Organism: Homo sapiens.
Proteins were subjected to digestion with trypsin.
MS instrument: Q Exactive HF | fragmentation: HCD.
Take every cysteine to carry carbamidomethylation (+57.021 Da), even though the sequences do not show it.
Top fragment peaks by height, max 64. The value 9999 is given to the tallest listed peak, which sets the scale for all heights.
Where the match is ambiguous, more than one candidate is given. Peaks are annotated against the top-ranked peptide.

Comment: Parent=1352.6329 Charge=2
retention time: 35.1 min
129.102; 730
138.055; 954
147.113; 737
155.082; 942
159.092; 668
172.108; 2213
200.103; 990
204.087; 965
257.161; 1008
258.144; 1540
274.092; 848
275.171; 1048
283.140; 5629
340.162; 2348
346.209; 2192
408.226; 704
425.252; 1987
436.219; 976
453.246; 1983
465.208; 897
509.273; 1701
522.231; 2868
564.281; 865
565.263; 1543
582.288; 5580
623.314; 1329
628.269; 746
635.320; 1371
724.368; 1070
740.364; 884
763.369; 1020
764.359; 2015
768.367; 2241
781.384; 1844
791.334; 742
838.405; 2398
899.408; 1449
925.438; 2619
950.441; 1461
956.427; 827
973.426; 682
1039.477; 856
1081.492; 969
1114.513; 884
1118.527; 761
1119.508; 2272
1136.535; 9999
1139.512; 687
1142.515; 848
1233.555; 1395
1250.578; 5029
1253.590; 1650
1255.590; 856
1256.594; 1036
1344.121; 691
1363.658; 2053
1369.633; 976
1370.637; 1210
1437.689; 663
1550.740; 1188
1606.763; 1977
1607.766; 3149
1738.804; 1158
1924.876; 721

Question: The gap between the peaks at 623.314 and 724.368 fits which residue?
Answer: Observed difference: 101.054. Matching residue: threonine (T). Residue mass: 101.048.

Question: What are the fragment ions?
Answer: 147.11: y1; 275.17: y2; 346.21: y3; 509.27: y4; 623.31: y5; 724.37: y6; 838.41: y8; 925.44: y9; 1039.48: y10; 1136.54: y11; 1250.58: y12; 1363.66: y13; 1606.76: y15; 200.10: b2; 781.38: b8; 129.10: y1-H2O; 257.16: y2-H2O; 258.14: y2-NH3; 1118.53: y11-H2O; 1119.51: y11-NH3; 1233.56: y12-NH3; 465.21: b5-NH3; 522.23: b6-NH3; 635.32: b7-NH3; 763.37: b8-H2O; 764.36: b8-NH3; 950.44: b9-NH3; 172.11: a2; 1344.12: p-NH3^2; 155.08: int(PG); 283.14: int(PGQ); 340.16: int(PGQG); 453.25: int(PGQGL); 582.29: int(PGQGLE); 159.09: imm(W); 1607.77: y15 isotope

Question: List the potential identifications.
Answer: QAPGQGLEWMGWINPNSGGTNYAQK - firm, 99%

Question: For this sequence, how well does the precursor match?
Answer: The calculated value is m/z 1352.6323, and the resulting error is +0.5 ppm.

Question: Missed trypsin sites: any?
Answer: No missed cleavages.

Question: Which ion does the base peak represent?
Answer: That peak, m/z 1136.535, is y11: the last 11 residues (PNSGGTNYAQK), charge 1+.

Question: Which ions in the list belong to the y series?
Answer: y1, y2, y3, y4, y5, y6, y8, y9, y10, y11, y12, y13 and y15.